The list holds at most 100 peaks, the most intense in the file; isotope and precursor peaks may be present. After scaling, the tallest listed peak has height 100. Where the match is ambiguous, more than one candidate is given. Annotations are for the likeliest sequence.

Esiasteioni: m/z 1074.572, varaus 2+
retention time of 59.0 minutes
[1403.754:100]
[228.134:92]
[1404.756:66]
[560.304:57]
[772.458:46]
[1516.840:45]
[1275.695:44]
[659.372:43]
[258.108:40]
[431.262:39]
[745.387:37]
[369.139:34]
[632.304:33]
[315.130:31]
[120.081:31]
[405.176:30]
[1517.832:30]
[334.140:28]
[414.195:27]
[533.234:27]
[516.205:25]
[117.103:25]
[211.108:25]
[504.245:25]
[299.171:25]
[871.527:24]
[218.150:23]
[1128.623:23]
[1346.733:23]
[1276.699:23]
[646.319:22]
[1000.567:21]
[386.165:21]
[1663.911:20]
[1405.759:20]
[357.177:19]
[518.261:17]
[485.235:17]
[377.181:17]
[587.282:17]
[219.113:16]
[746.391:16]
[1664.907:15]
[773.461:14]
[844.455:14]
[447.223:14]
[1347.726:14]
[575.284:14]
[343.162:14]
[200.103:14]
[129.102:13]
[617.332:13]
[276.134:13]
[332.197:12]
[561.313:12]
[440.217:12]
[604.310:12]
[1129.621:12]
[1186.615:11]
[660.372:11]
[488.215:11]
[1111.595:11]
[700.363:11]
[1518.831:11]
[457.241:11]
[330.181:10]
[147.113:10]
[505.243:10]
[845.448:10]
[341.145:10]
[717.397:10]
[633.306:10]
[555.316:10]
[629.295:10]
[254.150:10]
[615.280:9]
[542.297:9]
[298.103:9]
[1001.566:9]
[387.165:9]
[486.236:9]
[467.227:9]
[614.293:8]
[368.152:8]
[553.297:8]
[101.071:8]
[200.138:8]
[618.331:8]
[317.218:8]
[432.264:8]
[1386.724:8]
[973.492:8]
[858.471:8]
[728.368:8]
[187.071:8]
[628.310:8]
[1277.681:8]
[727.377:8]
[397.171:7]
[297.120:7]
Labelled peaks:
y1 +K: 147.113
y2 +A: 218.150
y3 +V: 317.218
y4 +N: 431.262
y5 +E: 560.304
y6 +V: 659.372
y7 +L: 772.458
y8 +V: 871.527
y9 +E: 1000.567
y10 +Q: 1128.623
y11 +F: 1275.695
y12 +A: 1346.733
y13 +G: 1403.754
y14 +L: 1516.840
y15 +F: 1663.911
b2 +VQ: 228.134
b3 +A: 299.171
b4 +D: 414.195
b5 +A: 485.235
b6 +F: 632.304
b7 +L: 745.387
y1-H2O: 129.102
y5-H2O: 542.297
y10-NH3: 1111.595
y13-NH3: 1386.724
b2-NH3: 211.108
b4-NH3: 397.171
b5-H2O: 467.227
b6-H2O: 614.293
b6-NH3: 615.280
b7-H2O: 727.377
b7-NH3: 728.368
a2: 200.138
a5: 457.241
a6: 604.310
a7: 717.397
AD internal: 187.071
QA internal: 200.103
AF internal: 219.113
QE internal: 258.108
FQ internal: 276.134
QAD internal: 315.130
AFL internal: 332.197
DAF internal: 334.140
VEN internal: 343.162
QEV internal: 357.177
QADA internal: 386.165
FQE-H2O internal: 387.165
FQE internal: 405.176
DAFL internal: 447.223
FQEV internal: 504.245
imm(Q): 101.071
imm(F): 120.081
y4 M+1: 432.264
b5 M+1: 486.236
FQEV internal M+1: 505.243
b6 M+1: 633.306
y6 M+1: 660.372
b7 M+1: 746.391
y7 M+1: 773.461
y9 M+1: 1001.566
y10 M+1: 1129.621
y11 M+1: 1276.699
y12 M+1: 1347.726
y13 M+1: 1404.756
y13 M+2: 1405.759
y14 M+1: 1517.832
y14 M+2: 1518.831
y15 M+1: 1664.907
Top candidate: VQADAFLGAFQEVLVENVAK, 99%
PTMs: none | Matched intensity: 79% | Backbone bonds with an ion: 18 of 19 | Order not shown by the fragments: V1-Q2

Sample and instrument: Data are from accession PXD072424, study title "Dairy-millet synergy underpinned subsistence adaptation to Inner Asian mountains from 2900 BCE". Sample conditions: organism: Homo sapiens; material: dental calculus; extract: EDTA demineralization, FASP tryptic digest. The digestion used trypsin. Instrument of acquisition: Q Exactive HF.